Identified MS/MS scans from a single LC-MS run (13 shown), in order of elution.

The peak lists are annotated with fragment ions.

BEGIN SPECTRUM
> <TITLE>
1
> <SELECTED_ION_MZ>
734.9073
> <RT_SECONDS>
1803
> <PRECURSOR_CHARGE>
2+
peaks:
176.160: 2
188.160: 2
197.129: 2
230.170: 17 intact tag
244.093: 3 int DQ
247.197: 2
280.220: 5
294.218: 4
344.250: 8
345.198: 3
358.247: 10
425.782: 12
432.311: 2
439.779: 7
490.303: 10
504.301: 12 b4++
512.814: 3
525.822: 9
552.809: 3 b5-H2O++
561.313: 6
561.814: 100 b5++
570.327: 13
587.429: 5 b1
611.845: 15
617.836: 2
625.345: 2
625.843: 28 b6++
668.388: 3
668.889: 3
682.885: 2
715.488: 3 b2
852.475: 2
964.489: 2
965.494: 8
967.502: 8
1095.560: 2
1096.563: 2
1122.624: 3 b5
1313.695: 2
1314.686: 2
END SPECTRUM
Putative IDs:
1. (tmt)-K(tmt)QYEDQLS [fairly high]
Chemical formula: C59[13C]8H107N13[15N]2O21
Monoisotopic mass: 1467.7975 Da
Backbone bonds with an ion: 5 of 7
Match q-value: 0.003

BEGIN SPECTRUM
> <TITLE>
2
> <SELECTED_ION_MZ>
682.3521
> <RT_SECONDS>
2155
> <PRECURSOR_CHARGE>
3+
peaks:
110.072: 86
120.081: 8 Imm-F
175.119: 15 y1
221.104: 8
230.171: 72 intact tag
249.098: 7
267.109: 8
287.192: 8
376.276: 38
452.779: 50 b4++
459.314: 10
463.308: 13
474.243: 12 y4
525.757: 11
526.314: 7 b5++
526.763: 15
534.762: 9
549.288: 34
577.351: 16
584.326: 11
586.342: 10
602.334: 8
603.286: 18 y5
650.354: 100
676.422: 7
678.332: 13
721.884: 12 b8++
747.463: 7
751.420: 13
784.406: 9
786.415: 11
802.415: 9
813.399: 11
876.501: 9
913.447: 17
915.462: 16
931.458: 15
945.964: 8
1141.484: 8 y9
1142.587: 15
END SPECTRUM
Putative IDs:
1. (tmt)-TK(tmt)TDFFEDENGQR [fairly high]
Chemical formula: C83[13C]8H139N21[15N]2O30
Monoisotopic mass: 2044.0267 Da
Backbone bonds with an ion: 5 of 12
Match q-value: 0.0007

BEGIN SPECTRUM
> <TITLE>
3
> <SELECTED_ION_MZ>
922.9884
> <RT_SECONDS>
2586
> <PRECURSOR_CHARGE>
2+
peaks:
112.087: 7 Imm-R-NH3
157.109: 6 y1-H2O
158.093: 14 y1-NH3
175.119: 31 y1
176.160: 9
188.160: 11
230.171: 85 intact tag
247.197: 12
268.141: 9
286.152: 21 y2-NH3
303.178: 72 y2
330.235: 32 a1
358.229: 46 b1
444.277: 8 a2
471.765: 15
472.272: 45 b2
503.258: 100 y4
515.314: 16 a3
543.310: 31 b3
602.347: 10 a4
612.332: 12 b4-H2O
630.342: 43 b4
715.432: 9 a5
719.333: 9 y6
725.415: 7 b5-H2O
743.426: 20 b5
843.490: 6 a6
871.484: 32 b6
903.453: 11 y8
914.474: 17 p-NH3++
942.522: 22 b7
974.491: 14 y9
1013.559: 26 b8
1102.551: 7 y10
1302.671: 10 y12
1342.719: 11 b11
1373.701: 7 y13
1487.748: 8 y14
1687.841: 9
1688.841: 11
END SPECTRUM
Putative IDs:
1. (tmt)-QNASLQAAITDAEQR [high]
Chemical formula: C73[13C]4H130N23[15N]O28
Monoisotopic mass: 1843.9591 Da
Backbone bonds with an ion: 12 of 14
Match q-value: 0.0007

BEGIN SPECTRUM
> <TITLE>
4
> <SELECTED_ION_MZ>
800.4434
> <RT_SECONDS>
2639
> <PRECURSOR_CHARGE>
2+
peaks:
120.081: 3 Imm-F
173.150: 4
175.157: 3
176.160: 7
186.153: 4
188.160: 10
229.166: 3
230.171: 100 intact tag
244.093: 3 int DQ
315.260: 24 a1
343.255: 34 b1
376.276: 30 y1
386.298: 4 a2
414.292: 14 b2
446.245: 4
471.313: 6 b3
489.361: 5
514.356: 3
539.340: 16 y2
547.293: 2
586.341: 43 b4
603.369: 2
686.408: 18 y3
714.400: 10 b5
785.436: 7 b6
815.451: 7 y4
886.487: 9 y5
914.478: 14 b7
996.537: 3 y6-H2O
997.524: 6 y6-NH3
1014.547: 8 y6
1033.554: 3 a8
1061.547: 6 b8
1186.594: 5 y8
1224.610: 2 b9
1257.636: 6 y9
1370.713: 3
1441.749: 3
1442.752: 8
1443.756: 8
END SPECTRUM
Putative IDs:
1. (tmt)-LAGDQAEFYK(tmt) [high]
Chemical formula: C68[13C]8H116N14[15N]2O21
Monoisotopic mass: 1598.8710 Da
Backbone bonds with an ion: 9 of 9
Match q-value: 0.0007

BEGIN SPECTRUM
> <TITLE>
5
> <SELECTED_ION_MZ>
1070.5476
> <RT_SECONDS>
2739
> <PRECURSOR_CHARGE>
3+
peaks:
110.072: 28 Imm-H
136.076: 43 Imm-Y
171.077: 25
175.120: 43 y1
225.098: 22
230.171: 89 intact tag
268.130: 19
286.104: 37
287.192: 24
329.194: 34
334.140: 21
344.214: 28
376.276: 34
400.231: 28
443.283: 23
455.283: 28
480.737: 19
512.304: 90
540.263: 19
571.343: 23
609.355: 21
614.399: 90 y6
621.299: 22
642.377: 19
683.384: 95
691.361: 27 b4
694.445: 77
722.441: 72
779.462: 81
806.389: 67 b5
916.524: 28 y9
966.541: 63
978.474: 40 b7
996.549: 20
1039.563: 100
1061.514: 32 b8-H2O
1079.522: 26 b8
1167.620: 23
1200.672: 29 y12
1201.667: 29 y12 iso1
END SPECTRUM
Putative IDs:
1. (tmt)-ANFEDTATYSAVATNSHGQVSTNAAVVVR [fairly high]
Chemical formula: C134[13C]4H218N39[15N]O48
Monoisotopic mass: 3208.5952 Da
Backbone bonds with an ion: 8 of 28
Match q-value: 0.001

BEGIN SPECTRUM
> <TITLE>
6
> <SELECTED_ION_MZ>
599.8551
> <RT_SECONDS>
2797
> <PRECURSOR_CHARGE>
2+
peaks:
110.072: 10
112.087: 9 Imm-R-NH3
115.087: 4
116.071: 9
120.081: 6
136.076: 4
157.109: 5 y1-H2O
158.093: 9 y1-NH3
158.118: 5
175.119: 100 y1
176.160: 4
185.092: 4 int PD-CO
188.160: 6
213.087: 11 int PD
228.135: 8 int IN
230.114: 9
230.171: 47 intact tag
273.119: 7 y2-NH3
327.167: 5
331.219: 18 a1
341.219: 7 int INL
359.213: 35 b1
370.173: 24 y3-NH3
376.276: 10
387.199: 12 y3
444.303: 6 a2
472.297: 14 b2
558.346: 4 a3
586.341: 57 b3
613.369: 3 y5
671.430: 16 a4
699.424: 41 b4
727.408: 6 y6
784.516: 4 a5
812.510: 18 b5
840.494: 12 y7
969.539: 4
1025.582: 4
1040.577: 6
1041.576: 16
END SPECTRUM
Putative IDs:
1. (tmt)-EINLLPDR [high]
Chemical formula: C50[13C]4H92N13[15N]O16
Monoisotopic mass: 1197.6920 Da
Backbone bonds with an ion: 6 of 7
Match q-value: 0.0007

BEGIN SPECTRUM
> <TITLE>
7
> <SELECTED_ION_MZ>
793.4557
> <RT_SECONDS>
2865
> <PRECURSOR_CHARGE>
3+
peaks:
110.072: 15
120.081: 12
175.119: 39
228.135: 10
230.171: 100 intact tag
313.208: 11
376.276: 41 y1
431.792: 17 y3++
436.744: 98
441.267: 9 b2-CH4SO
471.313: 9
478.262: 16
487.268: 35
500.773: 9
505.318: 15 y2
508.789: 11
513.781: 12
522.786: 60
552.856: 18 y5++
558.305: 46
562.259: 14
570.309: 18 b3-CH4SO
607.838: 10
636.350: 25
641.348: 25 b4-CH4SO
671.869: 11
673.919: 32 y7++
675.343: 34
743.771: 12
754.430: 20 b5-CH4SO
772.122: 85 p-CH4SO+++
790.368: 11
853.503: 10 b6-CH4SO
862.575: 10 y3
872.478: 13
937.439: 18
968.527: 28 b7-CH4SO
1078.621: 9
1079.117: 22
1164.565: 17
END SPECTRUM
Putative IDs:
1. (tmt)-M(ox)QEALVDLELEK(tmt)EK(tmt) [fairly high]
Chemical formula: C96[13C]12H183N20[15N]3O33S
Monoisotopic mass: 2377.3383 Da
Backbone bonds with an ion: 5 of 13
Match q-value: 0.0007
Probably co-isolated: (tmt)-RGTGGVDTAAVGAVFDISNADR (3+), giving 175.12 y1, 562.26 y5, 675.34 y6, 790.37 y7, 872.48 b7, 937.44 y8, 1164.57 y11

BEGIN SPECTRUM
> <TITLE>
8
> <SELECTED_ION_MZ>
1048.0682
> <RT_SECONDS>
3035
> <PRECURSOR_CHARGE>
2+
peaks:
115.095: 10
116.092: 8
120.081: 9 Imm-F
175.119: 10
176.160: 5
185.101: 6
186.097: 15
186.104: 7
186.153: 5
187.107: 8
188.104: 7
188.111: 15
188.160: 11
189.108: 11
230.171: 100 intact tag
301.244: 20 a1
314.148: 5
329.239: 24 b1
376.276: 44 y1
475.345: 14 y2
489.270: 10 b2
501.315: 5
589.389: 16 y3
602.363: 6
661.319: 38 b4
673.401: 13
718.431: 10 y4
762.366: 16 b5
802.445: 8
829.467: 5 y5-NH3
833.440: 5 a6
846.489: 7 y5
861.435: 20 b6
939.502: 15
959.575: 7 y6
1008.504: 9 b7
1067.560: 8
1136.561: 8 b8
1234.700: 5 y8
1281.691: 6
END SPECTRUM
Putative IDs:
1. (tmt)-VC(cam)GDTVFQLQENVK(tmt) [high]
Chemical formula: C86[13C]8H153N21[15N]2O28S
Monoisotopic mass: 2094.1185 Da
Backbone bonds with an ion: 12 of 13
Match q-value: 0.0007

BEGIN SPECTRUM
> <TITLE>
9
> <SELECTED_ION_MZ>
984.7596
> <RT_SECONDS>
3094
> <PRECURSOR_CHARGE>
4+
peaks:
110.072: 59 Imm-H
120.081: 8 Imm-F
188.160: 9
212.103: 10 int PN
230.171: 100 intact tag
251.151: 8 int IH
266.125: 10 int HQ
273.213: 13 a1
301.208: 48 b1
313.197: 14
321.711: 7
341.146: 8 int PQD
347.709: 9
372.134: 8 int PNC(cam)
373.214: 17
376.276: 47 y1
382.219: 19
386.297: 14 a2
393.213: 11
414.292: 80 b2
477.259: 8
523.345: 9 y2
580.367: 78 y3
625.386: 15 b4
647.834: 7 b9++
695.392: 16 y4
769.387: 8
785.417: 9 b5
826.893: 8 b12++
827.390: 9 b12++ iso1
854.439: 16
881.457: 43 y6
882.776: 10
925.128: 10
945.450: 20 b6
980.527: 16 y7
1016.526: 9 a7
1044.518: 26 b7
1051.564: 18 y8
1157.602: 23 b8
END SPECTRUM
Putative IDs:
1. (tmt)-ALPNC(cam)C(cam)VIHQDDFFK(tmt)PQDQIAVGEDGFK(tmt) [high]
Chemical formula: C167[13C]12H274N41[15N]3O51S2
Monoisotopic mass: 3934.9955 Da
Backbone bonds with an ion: 16 of 27
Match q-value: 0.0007

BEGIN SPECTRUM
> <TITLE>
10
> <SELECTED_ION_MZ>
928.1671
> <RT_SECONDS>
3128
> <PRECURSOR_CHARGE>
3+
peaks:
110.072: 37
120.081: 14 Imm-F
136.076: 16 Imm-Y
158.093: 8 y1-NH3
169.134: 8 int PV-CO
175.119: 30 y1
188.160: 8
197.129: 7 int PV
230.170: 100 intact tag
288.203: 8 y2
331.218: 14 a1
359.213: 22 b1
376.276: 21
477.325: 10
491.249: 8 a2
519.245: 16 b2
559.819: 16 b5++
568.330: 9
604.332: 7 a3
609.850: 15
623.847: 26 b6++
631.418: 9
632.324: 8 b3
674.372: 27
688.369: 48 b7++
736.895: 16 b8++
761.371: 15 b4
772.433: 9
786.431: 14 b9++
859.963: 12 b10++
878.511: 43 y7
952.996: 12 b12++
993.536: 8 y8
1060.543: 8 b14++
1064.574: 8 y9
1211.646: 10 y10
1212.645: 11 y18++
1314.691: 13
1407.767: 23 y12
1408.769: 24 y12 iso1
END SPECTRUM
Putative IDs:
1. (tmt)-EC(cam)LEK(tmt)QEPVFADTNLYVLR [high]
Chemical formula: C119[13C]8H202N28[15N]2O37S
Monoisotopic mass: 2781.4777 Da
Backbone bonds with an ion: 15 of 18
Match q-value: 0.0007

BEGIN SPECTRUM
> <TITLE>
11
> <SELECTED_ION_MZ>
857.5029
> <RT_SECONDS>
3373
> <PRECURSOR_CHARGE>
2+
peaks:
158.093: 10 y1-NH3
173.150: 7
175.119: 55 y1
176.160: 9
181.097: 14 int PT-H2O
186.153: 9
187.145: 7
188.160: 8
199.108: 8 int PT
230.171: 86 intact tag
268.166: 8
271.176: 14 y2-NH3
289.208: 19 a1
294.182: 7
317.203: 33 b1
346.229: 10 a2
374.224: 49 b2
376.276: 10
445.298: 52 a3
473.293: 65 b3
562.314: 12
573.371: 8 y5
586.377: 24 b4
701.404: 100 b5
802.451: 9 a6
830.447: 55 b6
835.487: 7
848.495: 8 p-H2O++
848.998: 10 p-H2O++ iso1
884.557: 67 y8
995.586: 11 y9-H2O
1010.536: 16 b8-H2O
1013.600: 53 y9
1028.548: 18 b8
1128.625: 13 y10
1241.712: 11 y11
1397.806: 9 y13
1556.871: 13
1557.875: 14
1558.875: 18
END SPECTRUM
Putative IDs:
1. (tmt)-SGVLDEPTIATILR [high]
Chemical formula: C73[13C]4H133N18[15N]O24
Monoisotopic mass: 1712.9875 Da
Backbone bonds with an ion: 9 of 13
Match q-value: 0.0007

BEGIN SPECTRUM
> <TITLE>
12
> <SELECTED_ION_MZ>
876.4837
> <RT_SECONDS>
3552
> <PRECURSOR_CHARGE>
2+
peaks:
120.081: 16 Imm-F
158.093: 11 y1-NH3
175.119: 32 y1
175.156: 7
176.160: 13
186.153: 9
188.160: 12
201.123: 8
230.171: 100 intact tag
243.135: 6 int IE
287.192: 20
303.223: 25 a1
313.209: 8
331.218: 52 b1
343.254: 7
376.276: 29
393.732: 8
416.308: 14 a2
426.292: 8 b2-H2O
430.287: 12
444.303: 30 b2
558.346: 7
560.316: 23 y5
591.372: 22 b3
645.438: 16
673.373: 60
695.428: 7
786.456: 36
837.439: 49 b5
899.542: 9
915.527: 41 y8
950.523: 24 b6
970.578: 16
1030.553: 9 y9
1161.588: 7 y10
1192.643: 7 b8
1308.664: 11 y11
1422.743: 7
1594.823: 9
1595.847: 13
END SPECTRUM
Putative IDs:
1. (tmt)-TIFMDLIEVQSAR [high]
Chemical formula: C75[13C]4H131N18[15N]O23S
Monoisotopic mass: 1750.9490 Da
Backbone bonds with an ion: 8 of 12
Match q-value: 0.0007

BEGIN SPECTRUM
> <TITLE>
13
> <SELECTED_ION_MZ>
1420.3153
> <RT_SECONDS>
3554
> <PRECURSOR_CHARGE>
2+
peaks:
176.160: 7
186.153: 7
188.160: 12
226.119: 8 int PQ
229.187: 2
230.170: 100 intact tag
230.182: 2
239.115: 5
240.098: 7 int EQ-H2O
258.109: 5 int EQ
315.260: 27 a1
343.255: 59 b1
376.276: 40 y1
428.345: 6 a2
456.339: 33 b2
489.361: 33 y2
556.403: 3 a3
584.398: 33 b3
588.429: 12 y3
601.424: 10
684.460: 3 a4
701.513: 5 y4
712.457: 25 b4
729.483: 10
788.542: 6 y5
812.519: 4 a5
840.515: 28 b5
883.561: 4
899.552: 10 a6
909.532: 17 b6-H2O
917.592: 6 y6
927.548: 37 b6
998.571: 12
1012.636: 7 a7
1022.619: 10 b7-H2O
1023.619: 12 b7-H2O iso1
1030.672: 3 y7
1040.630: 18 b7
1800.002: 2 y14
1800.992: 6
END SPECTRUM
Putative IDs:
1. (tmt)-LLQQQSLPQTGEQELESLVLK(tmt) [high]
Chemical formula: C120[13C]8H217N29[15N]2O40
Monoisotopic mass: 2838.6108 Da
Backbone bonds with an ion: 14 of 20
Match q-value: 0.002

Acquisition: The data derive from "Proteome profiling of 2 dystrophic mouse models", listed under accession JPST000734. Origin (species): Mus musculus. Recorded for this sample: strain: C57BL/6 background; material: tibialis anterior muscle; health: mixed: healthy and Duchenne muscular dystrophy models; time: 16 weeks of age; multiplexed genotypes: wild type, mdx, mdx52 (3 mice each); fraction: IEF fraction 40. For digestion, trypsin was used. Instrument: Q Exactive (fragmentation by HCD).